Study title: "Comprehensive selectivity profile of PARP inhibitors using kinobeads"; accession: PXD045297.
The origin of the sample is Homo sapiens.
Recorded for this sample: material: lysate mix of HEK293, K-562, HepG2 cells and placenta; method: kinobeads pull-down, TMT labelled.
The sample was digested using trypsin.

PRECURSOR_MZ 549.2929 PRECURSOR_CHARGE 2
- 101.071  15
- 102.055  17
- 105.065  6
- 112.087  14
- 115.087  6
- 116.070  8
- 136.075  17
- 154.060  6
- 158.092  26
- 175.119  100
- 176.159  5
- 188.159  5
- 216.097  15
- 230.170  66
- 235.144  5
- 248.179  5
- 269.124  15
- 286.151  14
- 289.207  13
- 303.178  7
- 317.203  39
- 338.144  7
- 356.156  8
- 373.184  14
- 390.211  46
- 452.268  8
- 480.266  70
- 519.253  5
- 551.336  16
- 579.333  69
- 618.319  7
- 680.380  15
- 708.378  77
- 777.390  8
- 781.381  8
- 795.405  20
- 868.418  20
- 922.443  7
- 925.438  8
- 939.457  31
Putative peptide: (+229.16)-SYVESQR
Conf.: very strong
Modified residues: a TMT 6/10/11-plex tag on the N-terminus
Molecular formula: C44[13C]4H77N12[15N]O16
Theoretical neutral mass: 1096.5716 Da
Intensity explained: 82%
Bonds covered: 6 of 6
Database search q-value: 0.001
Order not fixed by the main ion series: none
Peaks accounted for: y1 (175.119), y2 (303.178), y3 (390.211), y4 (519.253), y5 (618.319), y6 (781.381), b1 (317.203), b2 (480.266), b3 (579.333), b4 (708.378), b5 (795.405), y1-17 (158.092), y2-17 (286.151), y3-17 (373.184), a1 (289.207), a2 (452.268), a3 (551.336), a4 (680.380), int SQ (216.097), imm. Q (101.071), imm. E (102.055), imm. R-17 (112.087), imm. Y (136.075), cleaved tag (230.170)